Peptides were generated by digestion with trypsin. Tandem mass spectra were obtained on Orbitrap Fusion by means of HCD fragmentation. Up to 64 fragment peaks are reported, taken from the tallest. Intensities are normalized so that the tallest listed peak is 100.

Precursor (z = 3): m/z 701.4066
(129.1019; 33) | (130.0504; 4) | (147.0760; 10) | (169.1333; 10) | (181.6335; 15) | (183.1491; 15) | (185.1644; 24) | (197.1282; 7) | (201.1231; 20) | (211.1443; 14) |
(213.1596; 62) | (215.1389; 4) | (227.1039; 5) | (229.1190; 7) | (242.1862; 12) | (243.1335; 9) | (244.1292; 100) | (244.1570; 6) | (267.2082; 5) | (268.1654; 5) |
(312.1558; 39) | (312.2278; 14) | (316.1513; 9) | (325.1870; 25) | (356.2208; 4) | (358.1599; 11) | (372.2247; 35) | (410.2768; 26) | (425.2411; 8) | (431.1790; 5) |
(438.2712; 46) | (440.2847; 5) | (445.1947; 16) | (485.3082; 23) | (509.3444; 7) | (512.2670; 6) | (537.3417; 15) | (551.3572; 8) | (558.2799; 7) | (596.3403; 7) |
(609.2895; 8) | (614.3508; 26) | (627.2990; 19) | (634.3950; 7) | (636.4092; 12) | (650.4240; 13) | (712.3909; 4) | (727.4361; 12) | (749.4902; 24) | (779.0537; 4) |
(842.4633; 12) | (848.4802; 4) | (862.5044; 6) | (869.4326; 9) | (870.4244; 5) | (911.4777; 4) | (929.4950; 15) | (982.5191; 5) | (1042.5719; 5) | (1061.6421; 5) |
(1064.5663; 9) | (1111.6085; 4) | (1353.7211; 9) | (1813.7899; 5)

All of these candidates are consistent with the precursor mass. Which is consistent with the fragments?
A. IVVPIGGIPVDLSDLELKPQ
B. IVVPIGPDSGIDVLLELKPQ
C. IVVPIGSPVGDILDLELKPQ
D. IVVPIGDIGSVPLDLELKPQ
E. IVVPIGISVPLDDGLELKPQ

Answer A: IVVPIGGIPVDLSDLELKPQ. Matched ions (b and y): 14 for A, 8 for B, 9 for C, 9 for D and 8 for E.

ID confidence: very strong
Marked peaks: 130.0504 y1-17, 147.0760 y1, 169.1333 internal VP-28, 183.1491 internal PI-28, 185.1644 a2, 197.1282 internal VP, 201.1231 internal LS, 211.1443 internal PI, 213.1596 b2, 215.1389 internal LE-28, 227.1039 y2-17, 229.1190 internal DL, 242.1862 internal LK, 243.1335 internal LE, 244.1292 y2, 268.1654 internal PIG, 312.1558 internal PVD, 312.2278 b3, 316.1513 internal DLS, 325.1870 internal PIGG, 356.2208 internal LEL, 358.1599 internal DLE, 372.2247 y3, 425.2411 internal IPVD, 431.1790 internal DLSD, 438.2712 internal PIGGI, 445.1947 internal SDLE, 485.3082 y4, 596.3403 y5-18, 614.3508 y5, 627.2990 internal PVDLSD, 636.4092 b7, 727.4361 y6, 749.4902 b8, 842.4633 y7, 911.4777 y8-18, 929.4950 y8, 1042.5719 y9, 1353.7211 y12